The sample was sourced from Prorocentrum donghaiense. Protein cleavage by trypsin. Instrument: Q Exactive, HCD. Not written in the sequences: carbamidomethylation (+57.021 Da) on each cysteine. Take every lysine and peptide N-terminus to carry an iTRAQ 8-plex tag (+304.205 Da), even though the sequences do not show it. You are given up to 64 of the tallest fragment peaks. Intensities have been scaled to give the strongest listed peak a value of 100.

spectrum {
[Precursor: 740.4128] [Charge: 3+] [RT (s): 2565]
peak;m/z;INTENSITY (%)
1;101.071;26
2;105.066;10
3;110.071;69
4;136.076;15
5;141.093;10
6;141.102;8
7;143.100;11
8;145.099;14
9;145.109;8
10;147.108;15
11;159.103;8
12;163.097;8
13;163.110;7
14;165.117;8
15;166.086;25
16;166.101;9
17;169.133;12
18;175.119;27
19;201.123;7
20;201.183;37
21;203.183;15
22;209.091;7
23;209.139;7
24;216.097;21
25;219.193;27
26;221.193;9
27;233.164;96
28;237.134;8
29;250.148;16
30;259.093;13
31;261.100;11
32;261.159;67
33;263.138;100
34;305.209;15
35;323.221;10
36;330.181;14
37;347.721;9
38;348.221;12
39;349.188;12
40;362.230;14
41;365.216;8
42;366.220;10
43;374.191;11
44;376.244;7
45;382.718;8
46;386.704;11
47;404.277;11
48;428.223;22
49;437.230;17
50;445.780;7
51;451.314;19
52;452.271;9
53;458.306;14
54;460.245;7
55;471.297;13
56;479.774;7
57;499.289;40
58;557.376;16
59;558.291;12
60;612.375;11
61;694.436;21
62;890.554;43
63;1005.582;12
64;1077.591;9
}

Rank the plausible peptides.
GHICTLEVDPVHVIVAR - near certain, 99%

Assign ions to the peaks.
175.119 -> y1 | 458.306 -> y4 | 557.376 -> y5 | 694.436 -> y6 | 347.721 -> y6^2 | 890.554 -> y8 | 445.780 -> y8^2 | 1005.582 -> y9 | 362.230 -> b1 | 499.289 -> b2 | 250.148 -> b2^2 | 612.375 -> b3 | 386.704 -> b4^2 | 437.230 -> b5^2 | 558.291 -> b7^2 | 428.223 -> b5-18^2 | 471.297 -> a2 | 110.071 -> imm H | 305.209 -> cleaved tag

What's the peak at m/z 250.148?
The m/z 250.148 peak is b2^2, meaning the first 2 residues (GH), charge 2+.